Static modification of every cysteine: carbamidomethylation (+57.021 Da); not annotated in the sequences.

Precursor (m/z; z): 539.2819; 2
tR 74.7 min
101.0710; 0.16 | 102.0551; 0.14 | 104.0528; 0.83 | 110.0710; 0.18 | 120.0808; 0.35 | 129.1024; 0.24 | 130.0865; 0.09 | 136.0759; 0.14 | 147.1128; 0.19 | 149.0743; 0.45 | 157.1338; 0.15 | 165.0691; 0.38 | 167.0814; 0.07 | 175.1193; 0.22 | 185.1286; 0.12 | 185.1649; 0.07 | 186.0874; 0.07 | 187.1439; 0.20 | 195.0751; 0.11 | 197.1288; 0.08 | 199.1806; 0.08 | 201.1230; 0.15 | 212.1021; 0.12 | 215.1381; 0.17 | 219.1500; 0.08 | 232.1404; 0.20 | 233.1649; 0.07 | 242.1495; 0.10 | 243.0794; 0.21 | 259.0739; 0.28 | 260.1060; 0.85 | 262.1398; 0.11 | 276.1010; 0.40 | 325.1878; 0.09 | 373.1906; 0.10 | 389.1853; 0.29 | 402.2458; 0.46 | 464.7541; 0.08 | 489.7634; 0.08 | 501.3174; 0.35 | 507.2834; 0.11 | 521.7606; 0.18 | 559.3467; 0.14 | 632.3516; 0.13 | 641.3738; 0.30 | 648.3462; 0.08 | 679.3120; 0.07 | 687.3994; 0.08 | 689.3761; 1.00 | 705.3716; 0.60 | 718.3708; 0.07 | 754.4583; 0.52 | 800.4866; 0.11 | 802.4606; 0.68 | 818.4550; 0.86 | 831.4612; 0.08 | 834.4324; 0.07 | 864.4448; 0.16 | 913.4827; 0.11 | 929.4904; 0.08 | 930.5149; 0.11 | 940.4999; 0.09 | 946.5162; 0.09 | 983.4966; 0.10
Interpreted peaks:
imm Q	101.0710
imm M	104.0528
y1	175.1193
y2	232.1404
b2-NH3	243.0794
b2	260.1060
b3	373.1906
y4	402.2458
y5	501.3174
parent-CH4SO^2+	507.2834
y7-CH4SO	641.3738
y6	648.3462
y7	705.3716
y8-CH4SO	754.4583
y8	818.4550
y9-NH3	929.4904
y9	946.5162
ID: MQLGM(+15.99)VGLGR
P(correct): 0.70
Other contenders: M(+15.99)QLGMVGLGR - 0.30

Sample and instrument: The peptides come from proteins digested with trypsin. Tandem mass spectra were obtained on Orbitrap Exploris 480 by means of HCD fragmentation.